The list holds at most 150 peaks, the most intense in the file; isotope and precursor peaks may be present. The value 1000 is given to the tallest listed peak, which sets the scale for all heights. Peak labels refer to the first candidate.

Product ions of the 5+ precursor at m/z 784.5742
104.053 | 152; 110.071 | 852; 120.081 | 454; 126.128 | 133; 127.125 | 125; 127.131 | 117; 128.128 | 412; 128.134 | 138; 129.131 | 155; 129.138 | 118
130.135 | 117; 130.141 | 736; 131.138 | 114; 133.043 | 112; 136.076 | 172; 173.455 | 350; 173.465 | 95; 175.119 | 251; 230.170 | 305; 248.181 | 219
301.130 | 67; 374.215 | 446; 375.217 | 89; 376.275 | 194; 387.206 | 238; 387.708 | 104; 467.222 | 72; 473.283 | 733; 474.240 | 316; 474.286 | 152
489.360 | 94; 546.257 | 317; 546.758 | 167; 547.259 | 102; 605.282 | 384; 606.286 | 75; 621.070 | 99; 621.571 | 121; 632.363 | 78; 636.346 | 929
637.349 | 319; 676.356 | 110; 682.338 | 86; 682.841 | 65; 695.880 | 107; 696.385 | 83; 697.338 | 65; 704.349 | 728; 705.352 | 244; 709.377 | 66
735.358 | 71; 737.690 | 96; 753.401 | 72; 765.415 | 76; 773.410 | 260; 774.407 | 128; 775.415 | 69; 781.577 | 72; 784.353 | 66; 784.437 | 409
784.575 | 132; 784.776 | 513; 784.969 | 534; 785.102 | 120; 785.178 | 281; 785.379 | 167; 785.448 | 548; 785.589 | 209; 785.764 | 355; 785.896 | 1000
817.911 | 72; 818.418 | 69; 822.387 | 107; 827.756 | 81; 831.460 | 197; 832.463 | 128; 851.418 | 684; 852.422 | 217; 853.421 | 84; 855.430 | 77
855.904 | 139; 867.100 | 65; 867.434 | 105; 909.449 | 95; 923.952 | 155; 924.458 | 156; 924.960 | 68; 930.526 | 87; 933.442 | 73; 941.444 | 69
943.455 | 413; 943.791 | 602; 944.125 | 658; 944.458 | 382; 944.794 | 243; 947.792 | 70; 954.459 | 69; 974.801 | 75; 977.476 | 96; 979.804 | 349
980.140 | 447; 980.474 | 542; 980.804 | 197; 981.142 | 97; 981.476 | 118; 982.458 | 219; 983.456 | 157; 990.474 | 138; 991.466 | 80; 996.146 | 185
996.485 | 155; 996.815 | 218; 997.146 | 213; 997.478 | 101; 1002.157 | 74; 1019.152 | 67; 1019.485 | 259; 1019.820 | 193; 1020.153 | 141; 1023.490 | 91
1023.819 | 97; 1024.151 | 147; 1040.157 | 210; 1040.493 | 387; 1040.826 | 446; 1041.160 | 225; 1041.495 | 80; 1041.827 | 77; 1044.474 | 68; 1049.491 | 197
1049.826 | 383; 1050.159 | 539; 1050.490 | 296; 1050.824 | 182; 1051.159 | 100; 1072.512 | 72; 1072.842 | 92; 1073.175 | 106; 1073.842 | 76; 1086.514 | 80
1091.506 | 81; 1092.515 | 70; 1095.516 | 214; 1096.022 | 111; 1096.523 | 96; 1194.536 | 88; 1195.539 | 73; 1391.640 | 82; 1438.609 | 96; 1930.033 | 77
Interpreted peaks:
y1 +R	175.119
y4 +GAA	374.215
y5 +V	473.283
y6 +Y	636.346
y7 +H	773.410
y7++	387.206
y8 +C[Carbamidomethyl]	933.442
y8++	467.222
y10 +TG	1091.506
y10++	546.257
y19+++	827.756
y23+++	979.804
y24+++ +M	1023.490
y25+++ +F	1072.512
b2 +[TMT6plex]-ED	474.240
b3 +M	605.282
b4 +V	704.349
b5 +F	851.418
b6 +M	982.458
b8 +PD	1194.536
b10 +ED	1438.609
b17+++	867.100
b19+++ +ND	943.455
b21+++ +TG	996.146
b22+++ +C[Carbamidomethyl]	1049.491
a4	676.356
a6	954.459
precursor^5	784.575
precursor++++	980.474
int. HY	301.130
Imm-M	104.053
Imm-H	110.071
Imm-F	120.081
Imm-C(cam)	133.043
Imm-Y	136.076
cleaved tag	230.170
reporter	126.128
reporter	127.125
reporter	127.131
reporter	128.128
reporter	128.134
reporter	129.131
reporter	129.138
reporter	130.135
reporter	130.141
reporter	131.138
y4 isotope	375.217
y7++ isotope	387.708
y5 isotope	474.286
y10++ isotope	546.758
y10++ 2nd isotope	547.259
b3 isotope	606.286
y6 isotope	637.349
b4 isotope	705.352
y7 isotope	774.407
y7 2nd isotope	775.415
precursor^5 isotope	784.776
precursor^5 2nd isotope	784.969
b5 isotope	852.422
b5 2nd isotope	853.421
b17+++ isotope	867.434
b19+++ isotope	943.791
b19+++ 2nd isotope	944.125
b19+++ 3rd isotope	944.458
y23+++ isotope	980.140
b6 isotope	983.456
b21+++ isotope	996.485
b21+++ 2nd isotope	996.815
b21+++ 3rd isotope	997.146
y24+++ isotope	1023.819
y24+++ 2nd isotope	1024.151
b22+++ isotope	1049.826
b22+++ 2nd isotope	1050.159
b22+++ 3rd isotope	1050.490
y25+++ isotope	1072.842
y25+++ 2nd isotope	1073.175
y10 isotope	1092.515
b8 isotope	1195.539
Peptide call: [TMT6plex]-EDMVFMPDEDERK[TMT6plex]EYILNDTGC[Carbamidomethyl]HYVGAAR [99%]
Elemental formula: C163[13C]8H262N42[15N]2O55S3 | Calculated mass: 3917.8428 Da | Share of listed intensity explained: 64% | Measured neutral mass: 3917.835 Da

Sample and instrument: The biological material was derived from Homo sapiens. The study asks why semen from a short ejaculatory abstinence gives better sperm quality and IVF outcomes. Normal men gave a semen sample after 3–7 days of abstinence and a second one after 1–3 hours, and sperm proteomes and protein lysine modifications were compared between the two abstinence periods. Digestion of the proteins employed trypsin. For these measurements the instrument was Orbitrap Fusion and fragmentation was done by HCD.